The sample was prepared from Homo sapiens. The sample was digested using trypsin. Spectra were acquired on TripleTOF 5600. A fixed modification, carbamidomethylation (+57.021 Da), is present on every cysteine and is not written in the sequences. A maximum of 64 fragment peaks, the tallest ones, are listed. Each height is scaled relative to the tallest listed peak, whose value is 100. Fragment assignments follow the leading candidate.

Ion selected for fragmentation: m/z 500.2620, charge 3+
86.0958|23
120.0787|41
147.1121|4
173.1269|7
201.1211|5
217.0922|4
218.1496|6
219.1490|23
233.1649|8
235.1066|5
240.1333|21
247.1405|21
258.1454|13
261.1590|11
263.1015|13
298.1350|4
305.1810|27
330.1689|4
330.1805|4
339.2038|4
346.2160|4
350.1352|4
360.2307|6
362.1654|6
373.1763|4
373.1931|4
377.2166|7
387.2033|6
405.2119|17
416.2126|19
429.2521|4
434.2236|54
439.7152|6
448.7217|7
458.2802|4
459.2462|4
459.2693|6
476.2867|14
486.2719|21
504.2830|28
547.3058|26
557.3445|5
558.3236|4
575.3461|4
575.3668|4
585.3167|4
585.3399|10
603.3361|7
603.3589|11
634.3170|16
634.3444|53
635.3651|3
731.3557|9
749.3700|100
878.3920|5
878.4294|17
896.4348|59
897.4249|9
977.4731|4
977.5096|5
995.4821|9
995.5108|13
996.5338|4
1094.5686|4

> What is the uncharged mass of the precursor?
1497.764 Da, from (m/z − 1.00728) × 3.

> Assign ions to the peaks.
immonium L/I 86.10; immonium F 120.08; y1 147.11; y2-NH3 201.12; y2 218.15; internal-IF-CO 233.16; internal-FD-CO 235.11; b3-H2O 240.13; b3 258.15; internal-IF 261.16; internal-FD 263.10; y3 305.18; internal-FDS 350.14; internal-IFV 360.23; a4 377.22; b4-H2O 387.20; b4 405.21; y4-H2O 416.21; y4 434.22; y8-H2O++ 439.72; y8++ 448.72; a5 476.29; b5-H2O 486.27; b5 504.28; y5 547.31; b6-H2O 585.34; b6 603.36; y6 634.34; y7-H2O 731.36; y7 749.37; y8-H2O 878.43; y8 896.43; y9-H2O 977.51; y9 995.51; y10 1094.57

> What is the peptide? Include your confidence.
GSIFVVFDSIESAK
Estimated confidence: 99%